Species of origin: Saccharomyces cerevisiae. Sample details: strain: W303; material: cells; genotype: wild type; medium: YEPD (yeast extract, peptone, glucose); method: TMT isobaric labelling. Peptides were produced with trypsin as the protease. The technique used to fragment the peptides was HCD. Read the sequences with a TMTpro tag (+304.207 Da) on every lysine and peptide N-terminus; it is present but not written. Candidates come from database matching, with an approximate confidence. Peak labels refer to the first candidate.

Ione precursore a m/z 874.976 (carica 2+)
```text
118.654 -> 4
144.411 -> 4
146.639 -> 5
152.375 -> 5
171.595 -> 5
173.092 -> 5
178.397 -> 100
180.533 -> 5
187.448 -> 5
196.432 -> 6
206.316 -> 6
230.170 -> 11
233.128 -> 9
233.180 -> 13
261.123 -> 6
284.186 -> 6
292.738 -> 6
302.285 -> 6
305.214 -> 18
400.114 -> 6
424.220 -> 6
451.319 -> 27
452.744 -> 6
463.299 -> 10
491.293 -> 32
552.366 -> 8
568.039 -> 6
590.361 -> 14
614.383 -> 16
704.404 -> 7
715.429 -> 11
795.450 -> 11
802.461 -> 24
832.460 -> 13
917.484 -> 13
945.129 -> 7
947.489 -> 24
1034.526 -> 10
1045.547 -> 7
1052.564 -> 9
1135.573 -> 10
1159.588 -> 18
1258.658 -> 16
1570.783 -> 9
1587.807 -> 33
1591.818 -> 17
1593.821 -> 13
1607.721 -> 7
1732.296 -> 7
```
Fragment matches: {"451.319": "y1+ +K", "614.383": "y2+ +Y", "715.429": "y3+ +T", "802.461": "y4+ +S", "917.484": "y5+ +D", "1045.547": "y6+ +Q", "1159.588": "y7+ +N", "1258.658": "y8+ +V", "491.293": "b1+ +W", "590.361": "b2+ +V", "704.404": "b3+ +N", "832.460": "b4+ +Q", "947.489": "b5+ +D", "1034.526": "b6+ +S", "1135.573": "b7+ +T", "463.299": "a1+", "305.214": "tag ion"}
Leading candidate: WVNQDSTYK
ID confidence: almost certain, 99%
Elemental formula: C67[13C]14H123N15[15N]4O23; Calculated mass: 1747.9390 Da; Share of listed intensity explained: 44%; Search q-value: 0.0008; Cleavage: one end was not made by the enzyme; Order taken from the database: none